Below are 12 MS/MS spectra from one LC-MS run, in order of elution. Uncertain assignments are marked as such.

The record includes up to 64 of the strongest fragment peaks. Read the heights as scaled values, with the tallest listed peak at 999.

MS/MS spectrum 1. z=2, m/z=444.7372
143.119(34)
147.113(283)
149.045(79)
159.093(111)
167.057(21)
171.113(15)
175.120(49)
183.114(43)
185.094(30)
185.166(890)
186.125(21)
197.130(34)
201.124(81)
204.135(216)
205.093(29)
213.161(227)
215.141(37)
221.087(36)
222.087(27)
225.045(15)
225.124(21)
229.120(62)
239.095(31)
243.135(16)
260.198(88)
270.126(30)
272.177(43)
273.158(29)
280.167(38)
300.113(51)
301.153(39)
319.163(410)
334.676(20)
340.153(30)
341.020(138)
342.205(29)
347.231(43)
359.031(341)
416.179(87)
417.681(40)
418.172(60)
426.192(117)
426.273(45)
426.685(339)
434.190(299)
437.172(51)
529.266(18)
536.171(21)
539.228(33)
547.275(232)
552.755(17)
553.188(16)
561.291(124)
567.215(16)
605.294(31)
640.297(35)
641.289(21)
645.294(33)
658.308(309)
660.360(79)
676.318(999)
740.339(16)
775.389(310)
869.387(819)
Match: LVEIDN[Deamidated]GK
Confidence: 0.99
Modifications: deamidation on N6; Precursor error: -0.2 ppm; Explained intensity: 58%; Cleavages seen: 7 of 7; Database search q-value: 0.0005; Taxon: Homo sapiens
Labelled peaks:
143.119(34) "?"
147.113(283) "y_1"
149.045(79) "?"
159.093(111) "?"
167.057(21) "?"
171.113(15) "?"
175.120(49) "?"
183.114(43) "?"
185.094(30) "?"
185.166(890) "a_2"
186.125(21) "y_2-H2O"
197.130(34) "?"
201.124(81) "int VE-CO"
204.135(216) "y_2"
205.093(29) "?"
213.161(227) "b_2"
215.141(37) "int EI-CO"
221.087(36) "?"
222.087(27) "?"
225.045(15) "?"
225.124(21) "int EI-H2O"
229.120(62) "int VE"
239.095(31) "?"
243.135(16) "int EI"
260.198(88) "?"
270.126(30) "?"
272.177(43) "?"
273.158(29) "?"
280.167(38) "?"
300.113(51) "?"
301.153(39) "y_3-H2O"
319.163(410) "y_3"
334.676(20) "?"
340.153(30) "?"
341.020(138) "?"
342.205(29) "b_3"
347.231(43) "?"
359.031(341) "?"
416.179(87) "y_4-H2O"
417.681(40) "?"
418.172(60) "?"
426.192(117) "?"
426.273(45) "?"
426.685(339) "?"
434.190(299) "y_4"
437.172(51) "?"
529.266(18) "y_5-H2O"
536.171(21) "?"
539.228(33) "?"
547.275(232) "y_5"
552.755(17) "?"
553.188(16) "?"
561.291(124) "?"
567.215(16) "?"
605.294(31) "?"
640.297(35) "?"
641.289(21) "?"
645.294(33) "?"
658.308(309) "y_6-H2O"
660.360(79) "?"
676.318(999) "y_6"
740.339(16) "?"
775.389(310) "y_7"
869.387(819) "?"

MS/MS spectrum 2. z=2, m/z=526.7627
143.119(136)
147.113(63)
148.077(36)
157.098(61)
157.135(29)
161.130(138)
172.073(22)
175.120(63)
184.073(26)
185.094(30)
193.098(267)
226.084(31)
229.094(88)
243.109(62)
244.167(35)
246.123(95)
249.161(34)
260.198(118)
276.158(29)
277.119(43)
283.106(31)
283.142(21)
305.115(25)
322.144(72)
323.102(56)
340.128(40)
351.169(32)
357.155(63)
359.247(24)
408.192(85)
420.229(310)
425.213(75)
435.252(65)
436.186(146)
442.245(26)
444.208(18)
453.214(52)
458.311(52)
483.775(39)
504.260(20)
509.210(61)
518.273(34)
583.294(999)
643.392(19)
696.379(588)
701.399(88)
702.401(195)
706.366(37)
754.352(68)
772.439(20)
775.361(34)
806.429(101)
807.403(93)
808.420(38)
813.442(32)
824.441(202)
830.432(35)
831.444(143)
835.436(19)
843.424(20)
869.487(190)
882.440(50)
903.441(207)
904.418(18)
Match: GGNQLYC[Propionamide]VK
Confidence: 0.75
Labelled peaks:
143.119(136) "?"
147.113(63) "y_1"
148.077(36) "?"
157.098(61) "?"
157.135(29) "?"
161.130(138) "?"
172.073(22) "int GN"
175.120(63) "?"
184.073(26) "?"
185.094(30) "?"
193.098(267) "?"
226.084(31) "?"
229.094(88) "b_3"
243.109(62) "int NQ"
244.167(35) "?"
246.123(95) "?"
249.161(34) "?"
260.198(118) "?"
276.158(29) "?"
277.119(43) "?"
283.106(31) "?"
283.142(21) "?"
305.115(25) "?"
322.144(72) "?"
323.102(56) "?"
340.128(40) "b_4-NH3"
351.169(32) "?"
357.155(63) "b_4"
359.247(24) "?"
408.192(85) "?"
420.229(310) "y_3"
425.213(75) "?"
435.252(65) "?"
436.186(146) "?"
442.245(26) "?"
444.208(18) "?"
453.214(52) "b_5-NH3"
458.311(52) "?"
483.775(39) "?"
504.260(20) "?"
509.210(61) "?"
518.273(34) "?"
583.294(999) "y_4"
643.392(19) "?"
696.379(588) "y_5"
701.399(88) "?"
702.401(195) "?"
706.366(37) "?"
754.352(68) "?"
772.439(20) "?"
775.361(34) "?"
806.429(101) "?"
807.403(93) "y_6-NH3"
808.420(38) "?"
813.442(32) "?"
824.441(202) "y_6"
830.432(35) "?"
831.444(143) "?"
835.436(19) "?"
843.424(20) "?"
869.487(190) "?"
882.440(50) "?"
903.441(207) "?"
904.418(18) "?"

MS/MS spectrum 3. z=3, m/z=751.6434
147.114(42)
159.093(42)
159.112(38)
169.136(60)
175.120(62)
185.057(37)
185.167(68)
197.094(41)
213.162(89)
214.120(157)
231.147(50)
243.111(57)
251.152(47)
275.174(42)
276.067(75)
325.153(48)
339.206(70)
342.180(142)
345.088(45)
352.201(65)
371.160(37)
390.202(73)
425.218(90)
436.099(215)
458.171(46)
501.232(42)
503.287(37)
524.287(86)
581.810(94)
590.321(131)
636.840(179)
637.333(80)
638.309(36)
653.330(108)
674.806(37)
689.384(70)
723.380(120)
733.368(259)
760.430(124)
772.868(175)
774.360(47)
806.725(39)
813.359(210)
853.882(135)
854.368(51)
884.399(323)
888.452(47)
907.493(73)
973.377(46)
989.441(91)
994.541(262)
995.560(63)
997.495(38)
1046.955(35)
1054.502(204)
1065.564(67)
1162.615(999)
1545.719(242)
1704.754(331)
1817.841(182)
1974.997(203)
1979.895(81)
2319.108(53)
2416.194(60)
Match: not identified

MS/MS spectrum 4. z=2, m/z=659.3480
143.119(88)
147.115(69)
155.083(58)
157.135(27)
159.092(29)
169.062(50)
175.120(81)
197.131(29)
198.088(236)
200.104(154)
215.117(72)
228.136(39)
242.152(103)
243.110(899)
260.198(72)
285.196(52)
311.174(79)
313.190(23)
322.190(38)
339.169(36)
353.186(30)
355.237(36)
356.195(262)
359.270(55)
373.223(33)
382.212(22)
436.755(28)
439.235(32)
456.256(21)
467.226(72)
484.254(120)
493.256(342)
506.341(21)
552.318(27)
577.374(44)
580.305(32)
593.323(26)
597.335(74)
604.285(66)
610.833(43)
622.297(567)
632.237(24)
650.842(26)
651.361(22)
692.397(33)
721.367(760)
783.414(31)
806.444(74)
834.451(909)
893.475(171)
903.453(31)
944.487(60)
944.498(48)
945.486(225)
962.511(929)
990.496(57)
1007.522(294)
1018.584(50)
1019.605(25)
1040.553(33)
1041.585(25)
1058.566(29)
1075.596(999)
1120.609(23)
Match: [Carbamidomethyl]-GQLQLVEGNFR
Confidence: 0.65
Labelled peaks:
143.119(88) "?"
147.115(69) "?"
155.083(58) "?"
157.135(27) "?"
159.092(29) "?"
169.062(50) "?"
175.120(81) "y_1"
197.131(29) "?"
198.088(236) "?"
200.104(154) "?"
215.117(72) "a_2"
228.136(39) "?"
242.152(103) "int QL"
243.110(899) "b_2"
260.198(72) "?"
285.196(52) "?"
311.174(79) "?"
313.190(23) "?"
322.190(38) "y_2"
339.169(36) "b_3-NH3"
353.186(30) "?"
355.237(36) "int LQL"
356.195(262) "b_3"
359.270(55) "?"
373.223(33) "?"
382.212(22) "?"
436.755(28) "?"
439.235(32) "?"
456.256(21) "a_4"
467.226(72) "b_4-NH3"
484.254(120) "b_4"
493.256(342) "y_4"
506.341(21) "?"
552.318(27) "?"
577.374(44) "?"
580.305(32) "?"
593.323(26) "y_10-H2O++"
597.335(74) "b_5"
604.285(66) "y_5-H2O"
610.833(43) "?"
622.297(567) "y_5"
632.237(24) "?"
650.842(26) "precursor-NH3++"
651.361(22) "?"
692.397(33) "?"
721.367(760) "y_6"
783.414(31) "?"
806.444(74) "?"
834.451(909) "y_7"
893.475(171) "?"
903.453(31) "?"
944.487(60) "?"
944.498(48) "y_8-H2O"
945.486(225) "y_8-NH3"
962.511(929) "y_8"
990.496(57) "?"
1007.522(294) "?"
1018.584(50) "?"
1019.605(25) "?"
1040.553(33) "?"
1041.585(25) "?"
1058.566(29) "y_9-NH3"
1075.596(999) "y_9"
1120.609(23) "?"

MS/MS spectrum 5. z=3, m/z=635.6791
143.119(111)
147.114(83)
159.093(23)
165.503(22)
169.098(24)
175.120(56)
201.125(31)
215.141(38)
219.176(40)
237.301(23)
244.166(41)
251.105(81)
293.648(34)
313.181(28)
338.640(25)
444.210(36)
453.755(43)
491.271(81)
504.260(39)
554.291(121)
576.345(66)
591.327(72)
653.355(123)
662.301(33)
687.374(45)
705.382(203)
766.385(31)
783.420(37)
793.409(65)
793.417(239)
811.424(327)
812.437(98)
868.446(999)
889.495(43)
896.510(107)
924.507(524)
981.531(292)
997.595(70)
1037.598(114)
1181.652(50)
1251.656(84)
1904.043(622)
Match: RPWNVASLIYETK[Methyl]GEK
Confidence: 0.65
Close rivals: RPWNVASLIYETKGE[Methyl]K, 0.15
Positional isomers that this scan does not fully resolve.
Labelled peaks, taking the likeliest candidate:
143.119(111) "?"
147.114(83) "y_1"
159.093(23) "imm W"
165.503(22) "?"
169.098(24) "?"
175.120(56) "?"
201.125(31) "int SL"
215.141(38) "?"
219.176(40) "?"
237.301(23) "?"
244.166(41) "int TK[Methyl]"
251.105(81) "?"
293.648(34) "?"
313.181(28) "?"
338.640(25) "?"
444.210(36) "?"
453.755(43) "b_8-H2O++"
491.271(81) "y_8++"
504.260(39) "?"
554.291(121) "b_4"
576.345(66) "y_5"
591.327(72) "y_10++"
653.355(123) "b_5"
662.301(33) "?"
687.374(45) "y_6-H2O"
705.382(203) "y_6"
766.385(31) "?"
783.420(37) "?"
793.409(65) "b_7-H2O"
793.417(239) "?"
811.424(327) "b_7"
812.437(98) "?"
868.446(999) "y_7"
889.495(43) "?"
896.510(107) "a_8"
924.507(524) "b_8"
981.531(292) "y_8"
997.595(70) "?"
1037.598(114) "b_9"
1181.652(50) "y_10"
1251.656(84) "?"
1904.043(622) "?"

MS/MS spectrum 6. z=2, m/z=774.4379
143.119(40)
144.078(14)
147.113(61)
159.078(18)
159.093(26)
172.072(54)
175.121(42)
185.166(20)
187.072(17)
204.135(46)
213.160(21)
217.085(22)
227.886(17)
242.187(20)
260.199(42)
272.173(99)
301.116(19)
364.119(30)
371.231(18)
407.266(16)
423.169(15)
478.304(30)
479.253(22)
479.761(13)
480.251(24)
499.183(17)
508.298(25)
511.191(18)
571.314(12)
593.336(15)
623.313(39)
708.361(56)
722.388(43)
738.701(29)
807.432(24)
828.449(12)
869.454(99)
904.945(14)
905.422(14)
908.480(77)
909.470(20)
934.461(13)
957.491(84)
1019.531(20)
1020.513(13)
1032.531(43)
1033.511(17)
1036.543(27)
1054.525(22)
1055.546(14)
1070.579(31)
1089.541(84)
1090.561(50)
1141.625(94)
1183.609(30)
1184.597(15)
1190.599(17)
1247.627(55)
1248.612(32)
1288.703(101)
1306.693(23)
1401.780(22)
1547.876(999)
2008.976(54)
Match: K[Methyl]VESLQEEIAFLK
Confidence: 0.90
Modifications: methylation on K1; Precursor error: +0.4 ppm; Explained intensity: 51%; Cleavages seen: 8 of 12; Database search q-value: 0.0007; Taxon: Homo sapiens
Labelled peaks:
143.119(40) "?"
144.078(14) "?"
147.113(61) "y_1"
159.078(18) "?"
159.093(26) "?"
172.072(54) "?"
175.121(42) "?"
185.166(20) "?"
187.072(17) "?"
204.135(46) "?"
213.160(21) "?"
217.085(22) "?"
227.886(17) "?"
242.187(20) "b_2"
260.199(42) "y_2"
272.173(99) "?"
301.116(19) "?"
364.119(30) "?"
371.231(18) "b_3"
407.266(16) "y_3"
423.169(15) "?"
478.304(30) "y_4"
479.253(22) "b_8++"
479.761(13) "?"
480.251(24) "?"
499.183(17) "?"
508.298(25) "?"
511.191(18) "?"
571.314(12) "b_10++"
593.336(15) "?"
623.313(39) "?"
708.361(56) "?"
722.388(43) "?"
738.701(29) "?"
807.432(24) "?"
828.449(12) "b_7"
869.454(99) "?"
904.945(14) "?"
905.422(14) "?"
908.480(77) "?"
909.470(20) "?"
934.461(13) "?"
957.491(84) "b_8"
1019.531(20) "?"
1020.513(13) "?"
1032.531(43) "?"
1033.511(17) "?"
1036.543(27) "?"
1054.525(22) "?"
1055.546(14) "?"
1070.579(31) "b_9"
1089.541(84) "?"
1090.561(50) "?"
1141.625(94) "b_10"
1183.609(30) "?"
1184.597(15) "?"
1190.599(17) "?"
1247.627(55) "?"
1248.612(32) "?"
1288.703(101) "b_11"
1306.693(23) "y_11"
1401.780(22) "b_12"
1547.876(999) "precursor"
2008.976(54) "?"

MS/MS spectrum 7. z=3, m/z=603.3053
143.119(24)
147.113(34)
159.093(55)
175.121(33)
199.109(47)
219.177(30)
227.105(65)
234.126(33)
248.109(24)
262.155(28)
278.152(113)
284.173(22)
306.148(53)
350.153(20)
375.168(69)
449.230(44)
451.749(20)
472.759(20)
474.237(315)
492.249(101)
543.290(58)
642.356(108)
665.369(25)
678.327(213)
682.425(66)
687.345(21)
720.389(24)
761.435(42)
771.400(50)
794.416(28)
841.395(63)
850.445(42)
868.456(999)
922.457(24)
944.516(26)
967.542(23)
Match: [Carbamidomethyl]-TFSVWYVPEVTGTHK
Confidence: 0.75
Labelled peaks:
143.119(24) "?"
147.113(34) "y_1"
159.093(55) "imm W"
175.121(33) "?"
199.109(47) "int PE-CO"
219.177(30) "?"
227.105(65) "int PE"
234.126(33) "?"
248.109(24) "?"
262.155(28) "?"
278.152(113) "a_2"
284.173(22) "y_2"
306.148(53) "b_2"
350.153(20) "int WY"
375.168(69) "b_3-H2O"
449.230(44) "?"
451.749(20) "?"
472.759(20) "?"
474.237(315) "b_4-H2O"
492.249(101) "b_4"
543.290(58) "y_5"
642.356(108) "y_6"
665.369(25) "?"
678.327(213) "b_5"
682.425(66) "?"
687.345(21) "?"
720.389(24) "?"
761.435(42) "?"
771.400(50) "y_7"
794.416(28) "?"
841.395(63) "b_6"
850.445(42) "y_8-H2O"
868.456(999) "y_8"
922.457(24) "b_7-H2O"
944.516(26) "?"
967.542(23) "?"

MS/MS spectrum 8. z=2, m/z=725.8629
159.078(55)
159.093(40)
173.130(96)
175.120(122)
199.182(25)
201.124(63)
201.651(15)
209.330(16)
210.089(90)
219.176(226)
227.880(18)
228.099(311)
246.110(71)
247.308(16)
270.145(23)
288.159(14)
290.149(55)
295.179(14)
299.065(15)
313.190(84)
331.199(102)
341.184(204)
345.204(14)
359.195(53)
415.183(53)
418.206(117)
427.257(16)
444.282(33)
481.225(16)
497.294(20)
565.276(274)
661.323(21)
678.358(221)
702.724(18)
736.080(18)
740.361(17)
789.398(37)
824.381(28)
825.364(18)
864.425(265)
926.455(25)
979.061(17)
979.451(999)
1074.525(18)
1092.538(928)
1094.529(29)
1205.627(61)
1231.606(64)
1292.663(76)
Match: ASSIIDE[Carbamidomethyl]LFQDR
Confidence: 0.75
Labelled peaks:
159.078(55) "b_2"
159.093(40) "?"
173.130(96) "int SI-CO"
175.120(122) "y_1"
199.182(25) "?"
201.124(63) "int SI"
201.651(15) "?"
209.330(16) "?"
210.089(90) "?"
219.176(226) "?"
227.880(18) "?"
228.099(311) "b_3-H2O"
246.110(71) "b_3"
247.308(16) "?"
270.145(23) "int SSI-H2O"
288.159(14) "int SSI"
290.149(55) "y_2"
295.179(14) "?"
299.065(15) "?"
313.190(84) "?"
331.199(102) "a_4"
341.184(204) "b_4-H2O"
345.204(14) "?"
359.195(53) "b_4"
415.183(53) "int IDE[Carbamidomethyl]"
418.206(117) "y_3"
427.257(16) "?"
444.282(33) "?"
481.225(16) "y_7-H2O++"
497.294(20) "?"
565.276(274) "y_4"
661.323(21) "y_5-NH3"
678.358(221) "y_5"
702.724(18) "?"
736.080(18) "?"
740.361(17) "?"
789.398(37) "?"
824.381(28) "?"
825.364(18) "?"
864.425(265) "y_6"
926.455(25) "?"
979.061(17) "?"
979.451(999) "y_7"
1074.525(18) "y_8-H2O"
1092.538(928) "y_8"
1094.529(29) "?"
1205.627(61) "y_9"
1231.606(64) "?"
1292.663(76) "y_10"

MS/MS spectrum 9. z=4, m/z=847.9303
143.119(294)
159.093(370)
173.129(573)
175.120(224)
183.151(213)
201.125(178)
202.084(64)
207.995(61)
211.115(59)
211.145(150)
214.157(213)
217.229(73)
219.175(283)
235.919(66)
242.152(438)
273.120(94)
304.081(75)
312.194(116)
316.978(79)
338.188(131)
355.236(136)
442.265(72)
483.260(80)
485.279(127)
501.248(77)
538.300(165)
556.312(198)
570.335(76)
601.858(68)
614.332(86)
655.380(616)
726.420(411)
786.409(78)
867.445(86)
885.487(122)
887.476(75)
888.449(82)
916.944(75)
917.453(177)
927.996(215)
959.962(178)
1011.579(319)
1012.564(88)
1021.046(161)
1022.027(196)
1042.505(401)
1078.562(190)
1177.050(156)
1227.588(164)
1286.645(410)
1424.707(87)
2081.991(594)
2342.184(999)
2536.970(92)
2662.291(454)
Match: [Carbamidomethyl]-LALSNVAPLTGNVYSGFGFHSAQDSALLYYR
Confidence: 0.75
Labelled peaks:
143.119(294) "a_1"
159.093(370) "?"
173.129(573) "int LS-CO"
175.120(224) "y_1"
183.151(213) "int PL-CO"
201.125(178) "int LS"
202.084(64) "int SN"
207.995(61) "?"
211.115(59) "?"
211.145(150) "int PL"
214.157(213) "a_2"
217.229(73) "?"
219.175(283) "?"
235.919(66) "?"
242.152(438) "b_2"
273.120(94) "int TGN"
304.081(75) "?"
312.194(116) "int PLT"
316.978(79) "?"
338.188(131) "y_2"
355.236(136) "b_3"
442.265(72) "b_4"
483.260(80) "int PLTGN"
485.279(127) "?"
501.248(77) "y_3"
538.300(165) "b_5-H2O"
556.312(198) "b_5"
570.335(76) "?"
601.858(68) "?"
614.332(86) "y_4"
655.380(616) "b_6"
726.420(411) "b_7"
786.409(78) "?"
867.445(86) "?"
885.487(122) "y_7"
887.476(75) "?"
888.449(82) "y_24+++"
916.944(75) "?"
917.453(177) "?"
927.996(215) "?"
959.962(178) "y_17++"
1011.579(319) "?"
1012.564(88) "?"
1021.046(161) "?"
1022.027(196) "?"
1042.505(401) "?"
1078.562(190) "?"
1177.050(156) "?"
1227.588(164) "?"
1286.645(410) "y_11"
1424.707(87) "?"
2081.991(594) "y_18"
2342.184(999) "?"
2536.970(92) "?"
2662.291(454) "b_26"

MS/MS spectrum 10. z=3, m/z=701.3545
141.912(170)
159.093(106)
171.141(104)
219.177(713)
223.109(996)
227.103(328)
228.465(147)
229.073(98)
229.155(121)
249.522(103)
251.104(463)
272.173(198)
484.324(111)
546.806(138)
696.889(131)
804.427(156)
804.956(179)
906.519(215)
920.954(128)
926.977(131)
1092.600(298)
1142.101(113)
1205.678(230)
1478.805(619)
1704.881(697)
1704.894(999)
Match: SYFPESWLWEVH[Carbamidomethyl]LVPR
Confidence: 0.65
Close rivals: SYFPESWLWE[Carbamidomethyl]VHLVPR, 0.10
Positional isomers that this scan does not fully resolve.
Labelled peaks, taking the likeliest candidate:
141.912(170) "?"
159.093(106) "imm W"
171.141(104) "?"
219.177(713) "?"
223.109(996) "a_2"
227.103(328) "int PE"
228.465(147) "?"
229.073(98) "?"
229.155(121) "?"
249.522(103) "?"
251.104(463) "b_2"
272.173(198) "y_2"
484.324(111) "y_4"
546.806(138) "y_8++"
696.889(131) "?"
804.427(156) "y_12++"
804.956(179) "?"
906.519(215) "y_7"
920.954(128) "?"
926.977(131) "?"
1092.600(298) "y_8"
1142.101(113) "?"
1205.678(230) "y_9"
1478.805(619) "y_11"
1704.881(697) "y_13"
1704.894(999) "?"

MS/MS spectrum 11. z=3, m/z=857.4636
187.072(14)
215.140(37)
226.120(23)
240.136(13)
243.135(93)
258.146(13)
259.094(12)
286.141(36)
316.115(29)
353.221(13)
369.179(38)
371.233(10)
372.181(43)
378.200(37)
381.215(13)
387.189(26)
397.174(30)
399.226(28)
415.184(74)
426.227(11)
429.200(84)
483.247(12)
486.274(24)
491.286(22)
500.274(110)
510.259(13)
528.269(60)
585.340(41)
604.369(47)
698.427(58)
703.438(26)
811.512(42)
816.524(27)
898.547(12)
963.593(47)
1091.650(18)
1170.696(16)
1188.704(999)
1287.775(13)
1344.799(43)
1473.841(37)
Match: none found

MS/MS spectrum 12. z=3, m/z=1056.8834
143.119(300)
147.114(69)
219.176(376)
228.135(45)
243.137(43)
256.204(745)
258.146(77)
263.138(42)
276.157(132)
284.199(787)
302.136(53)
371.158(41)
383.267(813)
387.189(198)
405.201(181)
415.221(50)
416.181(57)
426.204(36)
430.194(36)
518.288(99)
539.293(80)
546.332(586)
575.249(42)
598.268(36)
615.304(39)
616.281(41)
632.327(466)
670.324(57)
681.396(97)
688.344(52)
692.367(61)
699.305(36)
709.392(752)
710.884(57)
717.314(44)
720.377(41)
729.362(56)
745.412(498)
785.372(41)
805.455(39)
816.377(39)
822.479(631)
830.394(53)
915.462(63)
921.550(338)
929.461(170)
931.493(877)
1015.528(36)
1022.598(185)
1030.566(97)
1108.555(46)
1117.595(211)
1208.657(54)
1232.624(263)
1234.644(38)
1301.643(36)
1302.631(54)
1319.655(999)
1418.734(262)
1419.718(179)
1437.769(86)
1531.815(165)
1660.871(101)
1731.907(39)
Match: [Carbamidomethyl]-LLVYYIVTGEQTAELVSDSVWLNIEEK
Confidence: 0.75
Labelled peaks:
143.119(300) "a_1"
147.114(69) "y_1"
219.176(376) "?"
228.135(45) "int LN"
243.137(43) "int EL"
256.204(745) "a_2"
258.146(77) "y_2-H2O"
263.138(42) "int VY"
276.157(132) "y_2"
284.199(787) "b_2"
302.136(53) "int TAE"
371.158(41) "?"
383.267(813) "b_3"
387.189(198) "y_3-H2O"
405.201(181) "y_3"
415.221(50) "int TAEL"
416.181(57) "int TGEQ"
426.204(36) "int VYY"
430.194(36) "int EQTA"
518.288(99) "y_4"
539.293(80) "int LVYY"
546.332(586) "b_4"
575.249(42) "?"
598.268(36) "?"
615.304(39) "y_5-NH3"
616.281(41) "?"
632.327(466) "y_5"
670.324(57) "?"
681.396(97) "a_5"
688.344(52) "?"
692.367(61) "?"
699.305(36) "?"
709.392(752) "b_5"
710.884(57) "?"
717.314(44) "?"
720.377(41) "?"
729.362(56) "?"
745.412(498) "y_6"
785.372(41) "?"
805.455(39) "?"
816.377(39) "?"
822.479(631) "b_6"
830.394(53) "?"
915.462(63) "?"
921.550(338) "b_7"
929.461(170) "?"
931.493(877) "y_7"
1015.528(36) "?"
1022.598(185) "b_8"
1030.566(97) "y_8"
1108.555(46) "?"
1117.595(211) "y_9"
1208.657(54) "b_10"
1232.624(263) "y_10"
1234.644(38) "?"
1301.643(36) "y_11-H2O"
1302.631(54) "y_11-NH3"
1319.655(999) "y_11"
1418.734(262) "y_12"
1419.718(179) "?"
1437.769(86) "b_12"
1531.815(165) "y_13"
1660.871(101) "?"
1731.907(39) "y_15"

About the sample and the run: Sample from Homo sapiens. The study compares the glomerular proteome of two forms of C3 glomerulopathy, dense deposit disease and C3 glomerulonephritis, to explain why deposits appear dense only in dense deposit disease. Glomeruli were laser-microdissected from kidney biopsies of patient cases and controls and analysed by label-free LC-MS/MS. The sample: material: laser-microdissected glomeruli (FFPE kidney biopsy); clinical group: dense deposit disease. Protein cleavage by trypsin.